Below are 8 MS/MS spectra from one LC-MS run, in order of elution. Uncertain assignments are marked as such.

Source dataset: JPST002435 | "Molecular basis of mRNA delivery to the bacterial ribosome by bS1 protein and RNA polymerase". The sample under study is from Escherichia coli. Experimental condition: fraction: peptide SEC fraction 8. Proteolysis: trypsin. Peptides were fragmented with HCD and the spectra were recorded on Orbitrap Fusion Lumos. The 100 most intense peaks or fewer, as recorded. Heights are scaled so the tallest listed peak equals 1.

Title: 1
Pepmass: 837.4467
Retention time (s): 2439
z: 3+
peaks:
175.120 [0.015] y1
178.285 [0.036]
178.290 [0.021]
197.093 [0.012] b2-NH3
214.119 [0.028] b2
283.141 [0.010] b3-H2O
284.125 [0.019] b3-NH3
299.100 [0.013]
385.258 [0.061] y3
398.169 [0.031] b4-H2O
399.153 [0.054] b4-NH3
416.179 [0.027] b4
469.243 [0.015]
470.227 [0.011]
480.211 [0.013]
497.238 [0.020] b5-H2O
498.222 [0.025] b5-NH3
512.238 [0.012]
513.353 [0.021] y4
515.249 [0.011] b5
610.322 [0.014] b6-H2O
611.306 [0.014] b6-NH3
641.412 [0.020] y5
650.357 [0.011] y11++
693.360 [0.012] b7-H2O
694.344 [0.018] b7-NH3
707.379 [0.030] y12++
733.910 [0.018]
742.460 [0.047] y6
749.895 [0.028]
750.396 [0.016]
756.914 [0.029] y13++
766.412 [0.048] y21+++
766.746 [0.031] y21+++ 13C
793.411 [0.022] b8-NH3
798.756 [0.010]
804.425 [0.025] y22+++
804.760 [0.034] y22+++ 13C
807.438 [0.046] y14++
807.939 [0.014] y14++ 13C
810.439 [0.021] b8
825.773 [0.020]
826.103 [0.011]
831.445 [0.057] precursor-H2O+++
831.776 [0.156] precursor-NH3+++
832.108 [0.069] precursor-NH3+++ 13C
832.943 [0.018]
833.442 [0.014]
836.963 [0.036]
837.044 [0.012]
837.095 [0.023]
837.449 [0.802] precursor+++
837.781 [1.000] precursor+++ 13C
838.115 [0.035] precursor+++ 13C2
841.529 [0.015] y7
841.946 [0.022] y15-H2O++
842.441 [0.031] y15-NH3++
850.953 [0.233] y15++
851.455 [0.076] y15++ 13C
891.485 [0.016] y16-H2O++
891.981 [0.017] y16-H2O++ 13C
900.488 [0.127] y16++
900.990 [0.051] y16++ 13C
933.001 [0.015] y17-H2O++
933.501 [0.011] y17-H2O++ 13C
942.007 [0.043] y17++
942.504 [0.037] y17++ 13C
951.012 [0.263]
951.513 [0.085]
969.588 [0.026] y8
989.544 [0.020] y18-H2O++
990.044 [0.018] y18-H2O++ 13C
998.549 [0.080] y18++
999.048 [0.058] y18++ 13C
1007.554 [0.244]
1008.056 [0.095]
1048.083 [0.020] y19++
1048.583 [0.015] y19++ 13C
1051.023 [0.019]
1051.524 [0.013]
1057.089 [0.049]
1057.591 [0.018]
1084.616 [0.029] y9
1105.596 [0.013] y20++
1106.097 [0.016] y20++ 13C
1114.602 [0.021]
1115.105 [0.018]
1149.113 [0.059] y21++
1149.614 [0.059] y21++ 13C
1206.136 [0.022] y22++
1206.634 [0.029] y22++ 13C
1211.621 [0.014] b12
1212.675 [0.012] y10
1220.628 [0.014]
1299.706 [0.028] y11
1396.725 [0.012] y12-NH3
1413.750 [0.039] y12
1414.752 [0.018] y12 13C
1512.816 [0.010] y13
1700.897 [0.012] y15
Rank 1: VNSDVLT[Dehydrated]VSTVNSQDQVTQKPLR - high
Calculated monoisotopic mass: 2509.3136 Da

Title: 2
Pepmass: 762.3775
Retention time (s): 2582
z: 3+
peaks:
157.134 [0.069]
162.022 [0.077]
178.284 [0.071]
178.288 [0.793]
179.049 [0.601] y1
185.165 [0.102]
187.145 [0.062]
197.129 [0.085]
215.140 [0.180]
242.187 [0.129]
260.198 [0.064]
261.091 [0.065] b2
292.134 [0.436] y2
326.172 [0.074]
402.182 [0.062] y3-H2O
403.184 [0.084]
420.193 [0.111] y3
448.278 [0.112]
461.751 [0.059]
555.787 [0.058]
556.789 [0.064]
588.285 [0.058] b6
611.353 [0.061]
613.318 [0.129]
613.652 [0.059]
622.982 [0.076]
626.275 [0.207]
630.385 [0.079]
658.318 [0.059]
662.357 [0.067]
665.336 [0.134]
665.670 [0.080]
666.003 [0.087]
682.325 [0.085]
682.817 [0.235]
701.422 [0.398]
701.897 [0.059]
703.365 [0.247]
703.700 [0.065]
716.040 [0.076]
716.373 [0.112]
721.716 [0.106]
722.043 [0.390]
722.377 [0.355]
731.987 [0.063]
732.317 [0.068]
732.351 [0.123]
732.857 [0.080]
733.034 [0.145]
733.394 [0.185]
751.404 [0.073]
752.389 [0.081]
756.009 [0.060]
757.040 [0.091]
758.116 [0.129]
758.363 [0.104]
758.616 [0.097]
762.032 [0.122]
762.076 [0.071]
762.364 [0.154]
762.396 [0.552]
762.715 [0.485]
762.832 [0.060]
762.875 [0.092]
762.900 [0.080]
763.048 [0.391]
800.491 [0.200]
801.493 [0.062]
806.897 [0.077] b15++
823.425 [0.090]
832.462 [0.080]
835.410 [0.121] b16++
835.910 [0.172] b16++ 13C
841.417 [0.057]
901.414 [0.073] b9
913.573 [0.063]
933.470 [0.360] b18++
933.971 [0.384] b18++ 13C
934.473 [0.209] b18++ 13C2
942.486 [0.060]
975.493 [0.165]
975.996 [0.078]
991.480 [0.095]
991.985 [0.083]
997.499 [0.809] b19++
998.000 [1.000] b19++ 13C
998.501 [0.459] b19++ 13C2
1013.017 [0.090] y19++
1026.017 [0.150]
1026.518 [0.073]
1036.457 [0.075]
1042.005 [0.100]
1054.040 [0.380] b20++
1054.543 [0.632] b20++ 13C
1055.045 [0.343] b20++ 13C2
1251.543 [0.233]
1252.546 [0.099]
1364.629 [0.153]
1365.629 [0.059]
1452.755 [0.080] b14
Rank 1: MEAAGKPTDKPNLVC[Carbamidomethyl]GPVQIC[Carbamidomethyl] - very high
Calculated monoisotopic mass: 2284.1014 Da; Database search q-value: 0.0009

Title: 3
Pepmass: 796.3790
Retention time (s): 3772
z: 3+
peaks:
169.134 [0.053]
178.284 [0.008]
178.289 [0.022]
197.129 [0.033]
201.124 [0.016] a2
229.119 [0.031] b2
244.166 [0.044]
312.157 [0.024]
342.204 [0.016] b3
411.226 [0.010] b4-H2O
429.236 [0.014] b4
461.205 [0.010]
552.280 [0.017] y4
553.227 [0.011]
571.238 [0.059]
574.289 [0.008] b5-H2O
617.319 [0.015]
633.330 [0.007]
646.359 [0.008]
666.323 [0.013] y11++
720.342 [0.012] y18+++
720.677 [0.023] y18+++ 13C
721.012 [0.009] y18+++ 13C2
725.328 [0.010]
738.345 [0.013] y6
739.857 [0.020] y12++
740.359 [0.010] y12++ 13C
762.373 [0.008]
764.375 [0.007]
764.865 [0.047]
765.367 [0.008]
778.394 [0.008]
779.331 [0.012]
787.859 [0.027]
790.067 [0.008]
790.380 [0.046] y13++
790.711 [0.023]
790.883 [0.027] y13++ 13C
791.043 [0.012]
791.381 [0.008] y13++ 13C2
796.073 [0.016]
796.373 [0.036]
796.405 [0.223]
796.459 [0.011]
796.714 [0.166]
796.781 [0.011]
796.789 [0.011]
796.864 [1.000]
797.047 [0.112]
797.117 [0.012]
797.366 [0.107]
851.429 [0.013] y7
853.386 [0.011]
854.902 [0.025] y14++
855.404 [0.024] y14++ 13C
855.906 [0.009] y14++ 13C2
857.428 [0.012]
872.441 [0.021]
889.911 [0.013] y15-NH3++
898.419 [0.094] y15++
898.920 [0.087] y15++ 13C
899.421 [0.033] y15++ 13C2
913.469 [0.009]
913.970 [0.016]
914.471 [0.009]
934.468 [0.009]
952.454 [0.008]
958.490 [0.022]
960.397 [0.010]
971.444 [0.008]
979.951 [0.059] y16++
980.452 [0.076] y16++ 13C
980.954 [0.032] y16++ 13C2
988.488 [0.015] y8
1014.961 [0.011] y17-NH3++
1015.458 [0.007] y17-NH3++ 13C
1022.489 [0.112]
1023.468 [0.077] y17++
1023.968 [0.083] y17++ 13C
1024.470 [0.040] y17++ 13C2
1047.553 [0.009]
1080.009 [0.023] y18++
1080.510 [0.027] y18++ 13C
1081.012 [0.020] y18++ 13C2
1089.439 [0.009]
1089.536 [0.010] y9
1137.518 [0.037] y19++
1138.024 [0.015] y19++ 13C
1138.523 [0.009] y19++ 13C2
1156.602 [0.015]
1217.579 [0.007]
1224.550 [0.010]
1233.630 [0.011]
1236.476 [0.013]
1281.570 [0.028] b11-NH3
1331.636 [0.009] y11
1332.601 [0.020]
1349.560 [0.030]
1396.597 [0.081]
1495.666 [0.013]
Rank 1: LDLSYSETFNQTHLADAYE[Methyl]R - high
Calculated monoisotopic mass: 2386.1077 Da; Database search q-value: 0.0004

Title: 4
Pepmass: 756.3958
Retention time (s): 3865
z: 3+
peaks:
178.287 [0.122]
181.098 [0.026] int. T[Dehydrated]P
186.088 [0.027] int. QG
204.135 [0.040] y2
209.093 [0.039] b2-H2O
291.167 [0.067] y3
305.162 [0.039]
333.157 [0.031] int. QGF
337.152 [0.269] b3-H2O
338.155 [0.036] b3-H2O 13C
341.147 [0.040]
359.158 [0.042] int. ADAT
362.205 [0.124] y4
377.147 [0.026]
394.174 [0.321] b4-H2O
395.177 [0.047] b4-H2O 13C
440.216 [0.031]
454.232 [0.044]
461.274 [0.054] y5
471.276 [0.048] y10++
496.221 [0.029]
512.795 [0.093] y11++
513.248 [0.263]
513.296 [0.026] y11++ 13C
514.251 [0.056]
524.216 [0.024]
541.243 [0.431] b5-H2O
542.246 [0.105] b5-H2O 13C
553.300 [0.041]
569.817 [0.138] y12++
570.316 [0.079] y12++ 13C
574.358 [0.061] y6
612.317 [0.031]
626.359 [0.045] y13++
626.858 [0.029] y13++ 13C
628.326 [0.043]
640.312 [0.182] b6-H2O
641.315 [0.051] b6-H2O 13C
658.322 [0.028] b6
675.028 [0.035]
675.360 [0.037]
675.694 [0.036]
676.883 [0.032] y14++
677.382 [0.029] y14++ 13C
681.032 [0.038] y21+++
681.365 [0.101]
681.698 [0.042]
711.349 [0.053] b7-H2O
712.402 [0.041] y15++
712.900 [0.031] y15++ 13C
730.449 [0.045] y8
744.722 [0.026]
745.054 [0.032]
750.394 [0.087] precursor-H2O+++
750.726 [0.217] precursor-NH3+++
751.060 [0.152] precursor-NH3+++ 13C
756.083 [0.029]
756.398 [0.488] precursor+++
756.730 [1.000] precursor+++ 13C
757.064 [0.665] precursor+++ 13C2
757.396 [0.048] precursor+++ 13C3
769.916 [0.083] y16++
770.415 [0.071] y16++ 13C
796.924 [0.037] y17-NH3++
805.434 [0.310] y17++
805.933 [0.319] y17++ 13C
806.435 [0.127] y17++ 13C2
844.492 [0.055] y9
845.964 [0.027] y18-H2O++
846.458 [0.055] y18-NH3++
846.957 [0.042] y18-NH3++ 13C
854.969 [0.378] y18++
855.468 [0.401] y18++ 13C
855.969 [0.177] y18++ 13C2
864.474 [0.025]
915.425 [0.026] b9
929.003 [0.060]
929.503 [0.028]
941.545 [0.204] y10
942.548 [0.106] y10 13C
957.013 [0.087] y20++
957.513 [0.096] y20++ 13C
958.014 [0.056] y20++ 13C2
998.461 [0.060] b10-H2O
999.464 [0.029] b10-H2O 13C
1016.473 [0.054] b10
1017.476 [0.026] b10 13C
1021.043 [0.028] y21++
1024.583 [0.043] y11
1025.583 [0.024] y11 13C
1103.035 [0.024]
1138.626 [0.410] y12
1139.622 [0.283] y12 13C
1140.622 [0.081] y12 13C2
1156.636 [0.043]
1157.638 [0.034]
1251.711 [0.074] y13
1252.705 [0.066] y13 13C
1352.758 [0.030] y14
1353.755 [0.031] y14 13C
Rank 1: EPQGFVADATINT[Dehydrated]PNGVLVASGK - high
Calculated monoisotopic mass: 2266.1594 Da; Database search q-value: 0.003

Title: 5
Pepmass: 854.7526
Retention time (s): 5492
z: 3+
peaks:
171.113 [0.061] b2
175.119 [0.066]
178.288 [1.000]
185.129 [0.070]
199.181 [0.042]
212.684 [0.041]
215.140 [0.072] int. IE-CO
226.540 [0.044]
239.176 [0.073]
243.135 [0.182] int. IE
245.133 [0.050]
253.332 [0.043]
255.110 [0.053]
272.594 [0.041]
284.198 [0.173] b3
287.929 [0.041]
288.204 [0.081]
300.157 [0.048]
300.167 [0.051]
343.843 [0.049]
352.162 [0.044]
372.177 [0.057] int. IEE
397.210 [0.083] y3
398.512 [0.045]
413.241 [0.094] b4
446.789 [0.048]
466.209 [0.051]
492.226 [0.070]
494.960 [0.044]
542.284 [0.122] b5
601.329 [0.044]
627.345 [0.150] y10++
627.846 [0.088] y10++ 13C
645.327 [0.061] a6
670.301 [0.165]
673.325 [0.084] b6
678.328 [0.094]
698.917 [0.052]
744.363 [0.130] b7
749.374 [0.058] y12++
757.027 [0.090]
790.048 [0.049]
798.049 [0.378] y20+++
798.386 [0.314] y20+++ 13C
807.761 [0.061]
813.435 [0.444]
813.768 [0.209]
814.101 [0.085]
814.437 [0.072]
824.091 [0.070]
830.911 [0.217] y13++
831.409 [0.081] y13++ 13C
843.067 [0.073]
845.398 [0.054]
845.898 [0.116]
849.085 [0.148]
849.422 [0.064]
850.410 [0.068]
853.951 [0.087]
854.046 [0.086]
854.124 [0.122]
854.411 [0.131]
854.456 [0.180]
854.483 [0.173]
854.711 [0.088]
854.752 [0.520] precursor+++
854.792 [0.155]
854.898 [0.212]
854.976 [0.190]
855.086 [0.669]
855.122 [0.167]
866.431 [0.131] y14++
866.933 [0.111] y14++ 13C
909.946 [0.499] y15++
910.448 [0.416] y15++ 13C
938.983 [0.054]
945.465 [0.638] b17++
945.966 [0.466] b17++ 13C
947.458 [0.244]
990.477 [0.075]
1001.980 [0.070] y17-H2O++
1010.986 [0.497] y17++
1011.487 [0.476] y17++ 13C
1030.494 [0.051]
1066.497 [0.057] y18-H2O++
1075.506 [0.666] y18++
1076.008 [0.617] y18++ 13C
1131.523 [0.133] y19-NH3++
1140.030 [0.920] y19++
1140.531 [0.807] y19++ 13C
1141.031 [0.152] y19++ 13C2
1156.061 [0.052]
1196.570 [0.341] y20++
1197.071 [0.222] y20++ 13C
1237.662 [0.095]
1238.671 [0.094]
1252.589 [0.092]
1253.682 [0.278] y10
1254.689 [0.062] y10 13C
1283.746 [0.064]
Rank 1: GLIEEMASAYEDPKE[Methyl]VIEFYSK - low; GLIEEMASAYEDPKEVIE[Methyl]FYSK - very low; GLIEEMASAYEDPK[Methyl]EVIEFYSK - very low

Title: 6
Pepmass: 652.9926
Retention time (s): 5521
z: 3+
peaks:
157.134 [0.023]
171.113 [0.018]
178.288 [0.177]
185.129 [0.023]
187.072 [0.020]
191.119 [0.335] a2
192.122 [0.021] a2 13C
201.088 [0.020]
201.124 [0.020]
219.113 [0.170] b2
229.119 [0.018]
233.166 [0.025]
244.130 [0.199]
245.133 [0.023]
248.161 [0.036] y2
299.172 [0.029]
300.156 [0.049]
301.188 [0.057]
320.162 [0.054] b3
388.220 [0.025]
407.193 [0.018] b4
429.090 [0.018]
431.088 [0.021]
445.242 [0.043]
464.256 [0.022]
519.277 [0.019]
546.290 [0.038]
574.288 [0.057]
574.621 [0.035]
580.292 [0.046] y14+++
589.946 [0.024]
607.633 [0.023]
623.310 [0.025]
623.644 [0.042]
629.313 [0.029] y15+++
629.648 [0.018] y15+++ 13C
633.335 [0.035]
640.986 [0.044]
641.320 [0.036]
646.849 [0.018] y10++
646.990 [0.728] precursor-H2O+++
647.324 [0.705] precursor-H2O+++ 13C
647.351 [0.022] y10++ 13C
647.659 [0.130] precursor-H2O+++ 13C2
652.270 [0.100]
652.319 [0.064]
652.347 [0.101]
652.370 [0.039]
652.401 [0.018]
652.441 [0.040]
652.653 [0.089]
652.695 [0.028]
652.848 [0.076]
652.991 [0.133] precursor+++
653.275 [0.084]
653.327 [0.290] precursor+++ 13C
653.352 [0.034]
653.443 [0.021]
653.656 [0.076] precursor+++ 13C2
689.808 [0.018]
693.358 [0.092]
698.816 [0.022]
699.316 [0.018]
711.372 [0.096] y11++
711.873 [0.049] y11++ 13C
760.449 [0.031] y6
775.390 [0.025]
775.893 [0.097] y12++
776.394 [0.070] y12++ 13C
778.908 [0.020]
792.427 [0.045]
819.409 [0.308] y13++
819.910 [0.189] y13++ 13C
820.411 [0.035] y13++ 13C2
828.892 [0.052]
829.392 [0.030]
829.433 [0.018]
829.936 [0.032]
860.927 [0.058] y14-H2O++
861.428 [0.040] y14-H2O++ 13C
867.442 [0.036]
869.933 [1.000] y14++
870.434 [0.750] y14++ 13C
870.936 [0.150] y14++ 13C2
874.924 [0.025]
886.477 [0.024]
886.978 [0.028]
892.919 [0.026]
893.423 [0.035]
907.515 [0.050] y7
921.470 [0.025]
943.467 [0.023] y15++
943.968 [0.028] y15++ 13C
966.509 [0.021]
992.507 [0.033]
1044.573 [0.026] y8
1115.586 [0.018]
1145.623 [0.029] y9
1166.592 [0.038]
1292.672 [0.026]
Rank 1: AFTSEEFTHFLE[Methyl]E[Methyl]LTK - high
Calculated monoisotopic mass: 1955.9517 Da; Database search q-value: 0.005

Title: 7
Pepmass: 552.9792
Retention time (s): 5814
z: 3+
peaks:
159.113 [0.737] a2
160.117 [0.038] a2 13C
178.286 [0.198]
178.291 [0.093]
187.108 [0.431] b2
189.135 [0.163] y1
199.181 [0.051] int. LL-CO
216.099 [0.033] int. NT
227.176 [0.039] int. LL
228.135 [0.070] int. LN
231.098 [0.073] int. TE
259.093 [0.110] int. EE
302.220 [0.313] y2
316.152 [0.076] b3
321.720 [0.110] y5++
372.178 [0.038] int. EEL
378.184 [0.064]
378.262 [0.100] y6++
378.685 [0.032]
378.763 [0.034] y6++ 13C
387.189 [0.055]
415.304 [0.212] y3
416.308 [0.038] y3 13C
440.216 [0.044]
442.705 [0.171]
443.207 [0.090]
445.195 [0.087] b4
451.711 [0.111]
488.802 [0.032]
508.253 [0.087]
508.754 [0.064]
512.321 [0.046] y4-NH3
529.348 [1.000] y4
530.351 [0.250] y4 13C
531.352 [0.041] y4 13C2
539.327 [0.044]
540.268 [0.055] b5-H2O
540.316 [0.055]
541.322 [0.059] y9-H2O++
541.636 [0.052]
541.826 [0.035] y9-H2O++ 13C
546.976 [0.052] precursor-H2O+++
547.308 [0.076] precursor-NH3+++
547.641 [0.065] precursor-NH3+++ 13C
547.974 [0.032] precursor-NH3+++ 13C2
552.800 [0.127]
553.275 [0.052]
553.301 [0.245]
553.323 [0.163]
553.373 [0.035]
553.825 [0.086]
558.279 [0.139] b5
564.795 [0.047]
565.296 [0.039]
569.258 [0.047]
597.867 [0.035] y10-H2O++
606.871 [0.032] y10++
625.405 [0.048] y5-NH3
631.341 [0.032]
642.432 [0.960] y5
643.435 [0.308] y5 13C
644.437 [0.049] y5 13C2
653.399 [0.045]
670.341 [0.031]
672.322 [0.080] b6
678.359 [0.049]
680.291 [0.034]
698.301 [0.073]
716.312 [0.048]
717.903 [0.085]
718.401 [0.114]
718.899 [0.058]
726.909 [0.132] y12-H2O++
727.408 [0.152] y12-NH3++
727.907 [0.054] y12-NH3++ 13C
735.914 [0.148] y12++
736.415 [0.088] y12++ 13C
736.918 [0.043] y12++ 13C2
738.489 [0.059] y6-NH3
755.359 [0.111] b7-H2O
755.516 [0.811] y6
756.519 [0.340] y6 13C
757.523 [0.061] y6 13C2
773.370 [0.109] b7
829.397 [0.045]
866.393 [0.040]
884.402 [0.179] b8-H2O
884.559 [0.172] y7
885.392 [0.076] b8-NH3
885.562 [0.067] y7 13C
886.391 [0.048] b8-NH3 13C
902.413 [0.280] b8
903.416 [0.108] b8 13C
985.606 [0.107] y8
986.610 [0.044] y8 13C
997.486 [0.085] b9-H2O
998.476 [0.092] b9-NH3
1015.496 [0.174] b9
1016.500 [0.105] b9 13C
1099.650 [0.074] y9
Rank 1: SVEELNTELLNLLR[Methyl] - high
Calculated monoisotopic mass: 1655.9094 Da; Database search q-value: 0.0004

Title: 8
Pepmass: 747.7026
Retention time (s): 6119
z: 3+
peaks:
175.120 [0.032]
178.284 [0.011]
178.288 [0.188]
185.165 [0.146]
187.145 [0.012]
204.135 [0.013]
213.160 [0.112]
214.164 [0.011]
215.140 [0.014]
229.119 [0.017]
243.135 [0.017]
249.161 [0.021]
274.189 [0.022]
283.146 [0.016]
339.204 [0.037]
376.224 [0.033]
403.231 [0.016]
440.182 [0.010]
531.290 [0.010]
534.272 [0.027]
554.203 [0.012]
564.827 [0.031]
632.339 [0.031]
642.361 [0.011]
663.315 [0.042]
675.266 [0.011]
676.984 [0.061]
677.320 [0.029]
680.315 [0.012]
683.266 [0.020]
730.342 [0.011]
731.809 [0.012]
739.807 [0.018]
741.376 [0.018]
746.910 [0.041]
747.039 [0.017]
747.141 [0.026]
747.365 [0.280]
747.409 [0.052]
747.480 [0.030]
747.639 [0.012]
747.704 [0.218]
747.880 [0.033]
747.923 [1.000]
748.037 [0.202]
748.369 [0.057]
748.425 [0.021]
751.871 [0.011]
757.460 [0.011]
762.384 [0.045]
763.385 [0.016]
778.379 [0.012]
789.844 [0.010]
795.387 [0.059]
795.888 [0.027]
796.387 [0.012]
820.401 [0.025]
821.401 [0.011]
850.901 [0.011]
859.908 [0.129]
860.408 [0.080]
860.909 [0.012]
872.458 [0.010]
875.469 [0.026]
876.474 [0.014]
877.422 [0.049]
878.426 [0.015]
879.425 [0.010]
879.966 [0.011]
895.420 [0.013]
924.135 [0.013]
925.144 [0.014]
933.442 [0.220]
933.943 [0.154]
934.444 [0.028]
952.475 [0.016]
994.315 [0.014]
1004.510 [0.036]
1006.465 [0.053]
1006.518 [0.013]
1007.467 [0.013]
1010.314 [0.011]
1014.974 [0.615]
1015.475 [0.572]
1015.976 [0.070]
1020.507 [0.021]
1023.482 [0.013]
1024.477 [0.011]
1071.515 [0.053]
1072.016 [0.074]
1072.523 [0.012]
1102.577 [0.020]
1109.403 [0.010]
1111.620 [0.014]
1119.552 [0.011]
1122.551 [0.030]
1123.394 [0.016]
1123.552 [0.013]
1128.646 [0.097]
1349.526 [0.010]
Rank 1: no confident match